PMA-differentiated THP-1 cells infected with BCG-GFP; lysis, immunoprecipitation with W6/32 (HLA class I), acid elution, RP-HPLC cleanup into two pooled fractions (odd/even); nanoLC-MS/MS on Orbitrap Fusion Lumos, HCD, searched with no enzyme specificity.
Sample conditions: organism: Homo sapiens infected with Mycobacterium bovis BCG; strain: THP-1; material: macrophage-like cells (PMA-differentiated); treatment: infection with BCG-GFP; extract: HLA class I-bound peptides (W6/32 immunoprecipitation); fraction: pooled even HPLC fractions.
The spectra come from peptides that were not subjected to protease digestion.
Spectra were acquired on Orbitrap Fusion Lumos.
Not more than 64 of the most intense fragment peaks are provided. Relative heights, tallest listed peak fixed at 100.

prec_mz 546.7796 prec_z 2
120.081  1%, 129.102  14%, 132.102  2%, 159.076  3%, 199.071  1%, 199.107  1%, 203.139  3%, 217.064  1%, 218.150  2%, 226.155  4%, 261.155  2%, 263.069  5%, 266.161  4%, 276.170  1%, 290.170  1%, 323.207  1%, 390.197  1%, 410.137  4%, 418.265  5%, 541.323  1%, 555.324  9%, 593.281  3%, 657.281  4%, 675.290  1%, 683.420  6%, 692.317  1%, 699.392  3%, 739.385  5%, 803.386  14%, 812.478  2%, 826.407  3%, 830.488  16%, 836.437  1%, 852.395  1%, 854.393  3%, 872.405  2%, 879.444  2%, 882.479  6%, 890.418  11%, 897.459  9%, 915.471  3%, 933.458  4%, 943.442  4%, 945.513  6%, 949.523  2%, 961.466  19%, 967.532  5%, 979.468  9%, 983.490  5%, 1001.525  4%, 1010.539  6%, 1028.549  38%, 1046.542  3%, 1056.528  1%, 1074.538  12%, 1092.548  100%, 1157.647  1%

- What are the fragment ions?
  1092.548: prec
830.488: y7
803.386: b6
890.418: b7
897.459: b8-64
555.324: y5
683.420: y6
945.513: y8
263.069: b2
739.385: b6-64
418.265: y4
410.137: b3
657.281: b5-18
943.442: b8-18
203.139: y2
132.102: y1
872.405: b7-18
812.478: y7-18
120.081: immonium F
541.323: int. FKHK
290.170: y3
675.290: b5
199.071: b2-64

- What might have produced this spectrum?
  M[Oxidation]DFKHKSAL
Chance of being right: 99%

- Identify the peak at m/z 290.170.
  m/z 290.170 represents y3, namely the last 3 residues (SAL), charge 1+.